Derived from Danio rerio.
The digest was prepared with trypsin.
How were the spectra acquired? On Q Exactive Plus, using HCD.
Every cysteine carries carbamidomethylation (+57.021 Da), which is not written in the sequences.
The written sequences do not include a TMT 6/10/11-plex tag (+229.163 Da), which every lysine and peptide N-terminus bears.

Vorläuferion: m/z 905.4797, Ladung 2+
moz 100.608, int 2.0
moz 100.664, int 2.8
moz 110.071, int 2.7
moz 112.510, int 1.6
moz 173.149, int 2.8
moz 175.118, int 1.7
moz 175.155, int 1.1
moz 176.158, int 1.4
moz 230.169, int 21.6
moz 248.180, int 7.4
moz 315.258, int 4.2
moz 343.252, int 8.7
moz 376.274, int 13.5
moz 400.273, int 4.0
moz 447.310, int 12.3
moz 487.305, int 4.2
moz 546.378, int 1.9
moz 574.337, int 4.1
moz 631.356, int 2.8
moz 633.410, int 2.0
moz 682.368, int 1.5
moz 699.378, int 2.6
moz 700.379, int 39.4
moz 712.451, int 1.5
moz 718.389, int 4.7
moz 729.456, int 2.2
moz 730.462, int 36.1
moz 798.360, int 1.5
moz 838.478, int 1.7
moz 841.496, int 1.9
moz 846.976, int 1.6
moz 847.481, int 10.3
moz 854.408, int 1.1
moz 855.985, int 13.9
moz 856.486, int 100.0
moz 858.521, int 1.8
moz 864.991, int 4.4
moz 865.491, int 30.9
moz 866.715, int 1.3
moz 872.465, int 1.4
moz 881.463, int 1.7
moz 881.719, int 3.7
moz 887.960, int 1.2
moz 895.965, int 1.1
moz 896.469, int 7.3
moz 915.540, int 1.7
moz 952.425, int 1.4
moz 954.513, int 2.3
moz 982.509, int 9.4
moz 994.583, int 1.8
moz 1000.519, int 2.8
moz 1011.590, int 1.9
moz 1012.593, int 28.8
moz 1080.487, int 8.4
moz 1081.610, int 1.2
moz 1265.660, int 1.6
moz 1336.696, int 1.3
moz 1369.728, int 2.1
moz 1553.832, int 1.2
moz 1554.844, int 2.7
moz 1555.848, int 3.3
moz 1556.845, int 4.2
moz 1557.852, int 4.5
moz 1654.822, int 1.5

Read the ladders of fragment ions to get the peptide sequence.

The precursor appears at m/z 905.4797 with charge 2+; its neutral mass is 1808.945 Da.

Beginning at water plus a proton (19.018), read the y ions from the C-terminus:
y1 376.274: +357.256 = K(+229.16)
y2 447.310: +71.036 = A
y3 546.378: +99.068 = V
y4 633.410: +87.032 = S
y5 730.462: +97.052 = P
y6 858.521: +128.059 = Q
y7 915.540: +57.019 = G
y8 1012.593: +97.053 = P
Difference between MH+ and the last y ion: 797.36 = an unresolved gap

The b ions, taken from the N-terminus, build up from a proton (1.007):
b1 343.252: +342.245 = L/I with the terminal +229.16
b2 400.273: +57.021 = G
b3 487.305: +87.032 = S
b4 574.337: +87.032 = S
b5 631.356: +57.019 = G
b6 798.360: +167.004 = S(+79.97)
b8 952.425: +154.065 = maybe G + P; order not shown
b9 1080.487: +128.062 = Q

The peptide in the match is LGSSGS[Phospho]PGQPSVAK, at 1808.944 Da by calculation. Telling L from I takes more than these masses.

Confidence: firm
Fragment ions:
* 856.49 = prec-H3PO4²⁺
* 700.38 = b6-H3PO4
* 730.46 = y5
* 1012.59 = y8
* 230.17 = intact tag
* 376.27 = y1
* 447.31 = y2
* 982.51 = b9-H3PO4
* 343.25 = b1
* 1080.49 = b9
* 896.47 = prec-H2O²⁺
* 487.31 = b3
* 315.26 = a1
* 574.34 = b4
* 400.27 = b2
* 631.36 = b5
* 1369.73 = y13-H3PO4
* 633.41 = y4
* 841.50 = y6-NH3
* 546.38 = y3
* 994.58 = y8-H2O
* 858.52 = y6
* 915.54 = y7
* 1265.66 = b12-H3PO4
* 712.45 = y5-H2O
* 798.36 = b6
* 952.43 = b8
* 1336.70 = b13-H3PO4
* 1081.61 = y9-H3PO4